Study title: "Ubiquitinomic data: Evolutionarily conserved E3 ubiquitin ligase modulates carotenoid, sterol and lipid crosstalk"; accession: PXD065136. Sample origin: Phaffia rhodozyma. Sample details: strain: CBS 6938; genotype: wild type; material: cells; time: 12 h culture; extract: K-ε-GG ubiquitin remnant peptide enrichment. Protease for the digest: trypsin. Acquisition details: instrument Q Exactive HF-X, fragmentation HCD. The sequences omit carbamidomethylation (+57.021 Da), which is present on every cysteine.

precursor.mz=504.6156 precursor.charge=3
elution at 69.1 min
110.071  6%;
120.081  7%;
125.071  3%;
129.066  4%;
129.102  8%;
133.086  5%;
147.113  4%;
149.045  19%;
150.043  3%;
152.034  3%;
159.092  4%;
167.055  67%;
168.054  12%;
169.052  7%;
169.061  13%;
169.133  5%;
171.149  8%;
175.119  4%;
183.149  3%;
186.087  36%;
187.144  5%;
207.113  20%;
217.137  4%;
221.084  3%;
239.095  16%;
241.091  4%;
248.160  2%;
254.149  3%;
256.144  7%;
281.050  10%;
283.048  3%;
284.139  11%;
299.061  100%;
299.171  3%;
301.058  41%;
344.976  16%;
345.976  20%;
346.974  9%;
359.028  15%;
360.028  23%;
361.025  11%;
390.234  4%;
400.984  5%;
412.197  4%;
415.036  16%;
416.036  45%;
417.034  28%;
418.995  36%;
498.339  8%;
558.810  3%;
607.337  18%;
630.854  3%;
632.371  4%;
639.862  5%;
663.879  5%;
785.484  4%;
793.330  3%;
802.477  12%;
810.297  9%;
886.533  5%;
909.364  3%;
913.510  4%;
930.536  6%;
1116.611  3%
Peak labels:
y1 +K 147.113
y2 +T 248.160
y4 +AA 390.234
y5 +K(gg) 632.371
y7 +GL 802.477
y8 +Q 930.536
y9 +W 1116.611
y9^2 558.810
y10^2 +P 607.337
y11^2 +L 663.879
b2 +GQ 186.087
b3 +L 299.171
y1-H2O 129.102
y8-NH3 913.510
b2-NH3 169.061
W immonium 159.092
Call: GQLPWQGLK(gg)AATK (confidence 99%)
PTMs: a diglycine remnant of ubiquitin on K9 | Calculated monoisotopic mass: 1510.8256 Da | Matched intensity: 17% | Bond coverage: 9 of 12 | Protein: non-specific serine/threonine protein kinase (A0A0F7SIG9) | Neutral mass: 1510.825 Da